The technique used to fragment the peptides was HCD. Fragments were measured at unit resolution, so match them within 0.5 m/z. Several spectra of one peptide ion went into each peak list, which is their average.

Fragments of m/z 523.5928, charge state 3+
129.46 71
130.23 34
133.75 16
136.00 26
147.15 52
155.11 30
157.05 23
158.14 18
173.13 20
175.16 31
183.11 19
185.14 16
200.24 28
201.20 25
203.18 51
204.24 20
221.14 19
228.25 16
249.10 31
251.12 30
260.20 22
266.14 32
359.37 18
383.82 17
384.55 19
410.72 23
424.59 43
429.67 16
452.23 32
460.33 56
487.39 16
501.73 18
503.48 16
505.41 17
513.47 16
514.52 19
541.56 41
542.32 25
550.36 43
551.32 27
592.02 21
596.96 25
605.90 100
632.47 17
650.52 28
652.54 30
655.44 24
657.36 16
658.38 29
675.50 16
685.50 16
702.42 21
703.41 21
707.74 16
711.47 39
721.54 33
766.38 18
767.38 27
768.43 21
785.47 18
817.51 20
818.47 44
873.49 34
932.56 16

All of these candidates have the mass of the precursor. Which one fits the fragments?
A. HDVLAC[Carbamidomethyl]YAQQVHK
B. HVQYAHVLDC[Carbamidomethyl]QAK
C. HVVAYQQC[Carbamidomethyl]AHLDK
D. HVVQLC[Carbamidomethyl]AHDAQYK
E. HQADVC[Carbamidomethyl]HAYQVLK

It is E, HQADVC[Carbamidomethyl]HAYQVLK.

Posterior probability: 0.99
Ion assignments:
y1	147.15
y2	260.20
y3	359.37
y4	487.39
y5	650.52
y6	721.54
y11^2+	652.54
b2	266.14
b2^2+	133.75
b4	452.23
b7^2+	424.59
b8^2+	460.33
b9^2+	541.56
b10^2+	605.90
b11^2+	655.44
y5-18	632.47
b10-18^2+	596.96
immonium Y	136.00